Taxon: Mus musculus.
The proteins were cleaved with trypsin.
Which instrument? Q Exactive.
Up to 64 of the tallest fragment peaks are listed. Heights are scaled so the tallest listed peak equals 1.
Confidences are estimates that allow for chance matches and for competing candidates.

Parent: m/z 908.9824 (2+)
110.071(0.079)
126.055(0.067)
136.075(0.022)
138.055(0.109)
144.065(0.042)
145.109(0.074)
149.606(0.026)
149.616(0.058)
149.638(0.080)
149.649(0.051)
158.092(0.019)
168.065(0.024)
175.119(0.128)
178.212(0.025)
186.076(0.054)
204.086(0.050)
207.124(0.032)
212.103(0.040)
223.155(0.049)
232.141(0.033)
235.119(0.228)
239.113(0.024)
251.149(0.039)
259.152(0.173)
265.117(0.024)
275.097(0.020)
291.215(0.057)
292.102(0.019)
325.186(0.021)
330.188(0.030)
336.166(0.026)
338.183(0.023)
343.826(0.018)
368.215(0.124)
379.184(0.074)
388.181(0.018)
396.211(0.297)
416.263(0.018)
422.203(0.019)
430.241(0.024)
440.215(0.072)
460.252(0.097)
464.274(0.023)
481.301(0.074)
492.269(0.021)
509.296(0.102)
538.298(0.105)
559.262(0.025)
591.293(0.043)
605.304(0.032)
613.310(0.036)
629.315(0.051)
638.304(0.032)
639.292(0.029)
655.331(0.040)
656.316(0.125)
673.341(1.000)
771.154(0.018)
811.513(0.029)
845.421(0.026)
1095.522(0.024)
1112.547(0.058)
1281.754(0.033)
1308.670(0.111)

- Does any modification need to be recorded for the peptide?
  Yes, it bears an iTRAQ 4-plex tag on the N-terminus.

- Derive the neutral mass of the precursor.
  1815.950 Da = 2 × (m/z − 1.00728).

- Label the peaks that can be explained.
  y(1) +R	175.12
y(2) +Y	338.18
y(5) +PHT	673.34
y(9)	1112.55
y(11) +PV	1308.67
b(1) +[iTRAQ4plex]-N	259.15
b(2) +H	396.21
b(3) +L	509.30
y(1)-NH3	158.09
y(3)-NH3	422.20
y(4)-NH3	559.26
y(5)-H2O	655.33
y(5)-NH3	656.32
y(9)-NH3	1095.52
b(2)-NH3	379.18
b(3)-NH3	492.27
a(2)	368.22
a(3)	481.30
int PH-CO	207.12
int PN	212.10
int HL-CO	223.16
int PH	235.12
int HT	239.11
int HL	251.15
int TY	265.12
int PNL	325.19
int PHT	336.17
int PNLD	440.22
imm(H)	110.07
imm(Y)	136.08
intact tag	145.11

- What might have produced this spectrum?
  {"[iTRAQ4plex]-NHLPVPNLDPHTYR": "high, 99%"}